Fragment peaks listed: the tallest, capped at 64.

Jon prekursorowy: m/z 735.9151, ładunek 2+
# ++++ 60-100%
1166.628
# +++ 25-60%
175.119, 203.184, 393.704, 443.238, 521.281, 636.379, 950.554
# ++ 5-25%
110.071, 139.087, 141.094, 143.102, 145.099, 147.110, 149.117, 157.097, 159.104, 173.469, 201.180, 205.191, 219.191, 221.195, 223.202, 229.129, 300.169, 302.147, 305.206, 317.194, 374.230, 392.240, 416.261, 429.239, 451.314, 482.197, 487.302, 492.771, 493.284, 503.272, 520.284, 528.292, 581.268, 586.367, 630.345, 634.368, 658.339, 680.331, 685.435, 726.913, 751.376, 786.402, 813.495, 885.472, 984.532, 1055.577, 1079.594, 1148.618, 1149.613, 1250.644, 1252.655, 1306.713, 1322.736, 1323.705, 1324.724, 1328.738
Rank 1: [iTRAQ8plex]-SEHQVVAVAAR
Match confidence: 99%
Molecular formula: C56[13C]7H107N20[15N]O19
Calculated mass: 1469.8257 Da
Precursor mass error: -6.9 ppm
Intensity explained: 45%
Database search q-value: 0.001
Annotation: 175.119 (y1), 317.194 (y3), 416.261 (y4), 487.302 (y5), 586.367 (y6), 685.435 (y7), 813.495 (y8), 950.554 (y9), 1079.594 (y10), 392.240 (b1), 521.281 (b2), 658.339 (b3), 786.402 (b4), 885.472 (b5), 443.238 (b5^2), 984.532 (b6), 492.771 (b6^2), 1055.577 (b7), 528.292 (b7^2), 229.129 (y2-NH3), 300.169 (y3-NH3), 503.272 (b2-H2O), 493.284 (a2), 630.345 (a3), 726.913 (parent-H2O^2), 110.071 (immonium H)

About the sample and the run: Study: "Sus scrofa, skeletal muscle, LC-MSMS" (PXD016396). Taxonomy: Sus scrofa domesticus. The digest was prepared with trypsin. Acquisition details: instrument Orbitrap Fusion, fragmentation HCD.